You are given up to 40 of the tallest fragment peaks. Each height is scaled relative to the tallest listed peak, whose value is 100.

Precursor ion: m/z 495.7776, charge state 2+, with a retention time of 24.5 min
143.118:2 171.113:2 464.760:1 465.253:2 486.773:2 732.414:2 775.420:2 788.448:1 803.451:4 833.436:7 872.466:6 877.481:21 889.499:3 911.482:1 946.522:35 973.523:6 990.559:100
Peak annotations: y_8 = 889.499 | y_7-17 = 775.420 | y_8-17 = 872.466 | a_2 = 171.113 | p-18^2+ = 486.773
Call: TPGSFRRGL
Confidence: 60%

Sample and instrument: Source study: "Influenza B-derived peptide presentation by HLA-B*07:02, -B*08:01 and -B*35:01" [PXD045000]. Sample origin: Homo sapiens. The peptides were analyzed without enzymatic digestion. What were the spectra measured on? Q Exactive.